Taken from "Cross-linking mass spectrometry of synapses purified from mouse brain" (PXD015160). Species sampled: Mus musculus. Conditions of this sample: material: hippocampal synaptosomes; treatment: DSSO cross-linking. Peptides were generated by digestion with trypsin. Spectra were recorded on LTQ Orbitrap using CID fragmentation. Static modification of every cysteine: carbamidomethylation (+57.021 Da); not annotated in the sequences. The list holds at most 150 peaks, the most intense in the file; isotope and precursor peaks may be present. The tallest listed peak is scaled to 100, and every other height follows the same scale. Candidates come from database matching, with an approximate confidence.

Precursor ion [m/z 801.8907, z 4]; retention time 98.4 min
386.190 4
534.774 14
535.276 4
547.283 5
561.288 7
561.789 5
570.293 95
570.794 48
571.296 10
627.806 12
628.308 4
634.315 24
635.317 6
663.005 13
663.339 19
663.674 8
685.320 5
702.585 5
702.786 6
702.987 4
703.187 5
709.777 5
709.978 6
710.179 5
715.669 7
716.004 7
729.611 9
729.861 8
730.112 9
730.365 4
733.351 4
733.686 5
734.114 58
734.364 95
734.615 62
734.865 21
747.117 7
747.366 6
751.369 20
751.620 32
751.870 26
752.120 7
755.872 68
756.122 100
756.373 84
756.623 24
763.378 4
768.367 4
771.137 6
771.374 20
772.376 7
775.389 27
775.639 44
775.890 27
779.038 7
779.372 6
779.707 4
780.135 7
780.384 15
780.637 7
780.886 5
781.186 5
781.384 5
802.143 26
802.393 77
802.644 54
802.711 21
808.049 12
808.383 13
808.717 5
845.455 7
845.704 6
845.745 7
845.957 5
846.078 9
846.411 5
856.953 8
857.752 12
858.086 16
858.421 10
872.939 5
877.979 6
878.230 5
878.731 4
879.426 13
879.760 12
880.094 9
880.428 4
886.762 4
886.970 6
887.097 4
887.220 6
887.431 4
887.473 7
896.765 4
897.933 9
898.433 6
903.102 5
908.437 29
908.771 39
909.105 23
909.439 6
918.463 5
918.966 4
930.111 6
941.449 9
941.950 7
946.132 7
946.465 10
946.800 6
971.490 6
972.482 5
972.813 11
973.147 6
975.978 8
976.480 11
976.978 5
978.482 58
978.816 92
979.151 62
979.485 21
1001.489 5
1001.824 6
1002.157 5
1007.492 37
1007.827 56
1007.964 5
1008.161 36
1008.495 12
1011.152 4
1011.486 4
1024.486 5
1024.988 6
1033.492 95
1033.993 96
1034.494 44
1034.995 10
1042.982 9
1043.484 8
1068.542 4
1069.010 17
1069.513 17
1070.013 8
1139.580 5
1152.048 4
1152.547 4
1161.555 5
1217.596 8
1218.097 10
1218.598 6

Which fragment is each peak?
mz,ion
547.28,y5
634.32,y6 +S
771.37,y7 +H
386.19,y7++
971.49,y9 +SL
1068.54,y10 +P
534.77,y10++
1139.58,y11 +A
570.29,y11++
627.81,y12++ +D
685.32,y13++ +D
1042.98,y21++
733.35,y22+++ +L
779.04,y23+++ +H
808.05,y24+++ +S
845.75,y25+++ +L
879.43,y26+++ +T
908.44,y27+++ +S
946.13,y28+++ +I
978.48,y29+++ +P
734.11,y29++++
1007.49,y30+++ +S
755.87,y30++++
780.14,y31++++ +P
918.46,b19++
975.98,b20++ +D
1033.49,b21++ +D
1069.01,b22++ +A
1217.60,b25++ +PSL
857.75,b26+++ +H
886.76,b27+++ +S
561.29,y11-H2O++
1024.49,b21-H2O++
1152.05,b24-H2O++
535.28,y10++ M+1
561.79,y11-H2O++ M+1
570.79,y11++ M+1
571.30,y11++ M+2
628.31,y12++ M+1
635.32,y6 M+1
733.69,y22+++ M+1
734.36,y29++++ M+1
734.62,y29++++ M+2
734.87,y29++++ M+3
756.12,y30++++ M+1
756.37,y30++++ M+2
756.62,y30++++ M+3
772.38,y7 M+1
779.37,y23+++ M+1
779.71,y23+++ M+2
780.38,y31++++ M+1
780.64,y31++++ M+2
780.89,y31++++ M+3
808.38,y24+++ M+1
808.72,y24+++ M+2
846.08,y25+++ M+1
846.41,y25+++ M+2
858.09,b26+++ M+1
858.42,b26+++ M+2
879.76,y26+++ M+1
880.09,y26+++ M+2
880.43,y26+++ M+3
887.10,b27+++ M+1
887.43,b27+++ M+2
908.77,y27+++ M+1
909.11,y27+++ M+2
909.44,y27+++ M+3
918.97,b19++ M+1
946.47,y28+++ M+1
946.80,y28+++ M+2
976.48,b20++ M+1
976.98,b20++ M+2
978.82,y29+++ M+1
979.15,y29+++ M+2
979.49,y29+++ M+3
1007.83,y30+++ M+1
1008.16,y30+++ M+2
1008.50,y30+++ M+3
1024.99,b21-H2O++ M+1
1033.99,b21++ M+1
1034.49,b21++ M+2
1035.00,b21++ M+3
1043.48,y21++ M+1
1069.51,b22++ M+1
1070.01,b22++ M+2
1152.55,b24-H2O++ M+1
1218.10,b25++ M+1
1218.60,b25++ M+2

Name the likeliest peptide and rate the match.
{"SPSPISTLSHLAGSAGRTDDDAPSLHSETAAR": 0.99}